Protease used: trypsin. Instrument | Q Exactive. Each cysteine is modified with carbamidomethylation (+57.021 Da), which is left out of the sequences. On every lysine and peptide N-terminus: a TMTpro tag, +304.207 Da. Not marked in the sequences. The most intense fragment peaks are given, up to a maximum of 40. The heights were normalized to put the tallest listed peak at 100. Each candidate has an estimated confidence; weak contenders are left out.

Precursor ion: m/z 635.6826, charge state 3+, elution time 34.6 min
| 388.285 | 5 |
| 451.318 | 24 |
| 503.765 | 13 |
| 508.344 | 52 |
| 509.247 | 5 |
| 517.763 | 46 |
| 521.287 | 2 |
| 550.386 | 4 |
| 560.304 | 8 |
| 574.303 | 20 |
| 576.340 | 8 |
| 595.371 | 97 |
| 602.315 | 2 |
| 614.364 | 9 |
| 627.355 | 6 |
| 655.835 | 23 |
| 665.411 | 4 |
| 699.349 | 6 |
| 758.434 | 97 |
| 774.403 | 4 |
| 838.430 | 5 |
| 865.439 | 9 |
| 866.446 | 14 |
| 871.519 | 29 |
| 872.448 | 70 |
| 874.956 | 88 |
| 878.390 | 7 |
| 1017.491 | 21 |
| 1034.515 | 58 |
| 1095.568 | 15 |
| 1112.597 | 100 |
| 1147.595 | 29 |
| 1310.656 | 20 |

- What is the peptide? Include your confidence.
  * RDNTNEIYSGK (very strong, 99%)

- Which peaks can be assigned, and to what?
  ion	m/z
y1	451.318
y2	508.344
b6-NH3++	509.247
b6++	517.763
b7++	574.303
b2	576.340
y3	595.371
b8++	655.835
b9++	699.349
y4	758.434
b4-NH3	774.403
y5	871.519
b6-NH3	1017.491
b6	1034.515
b7	1147.595
b8	1310.656

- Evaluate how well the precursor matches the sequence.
  The mass error is +0.6 ppm, as the calculated m/z is 635.6822.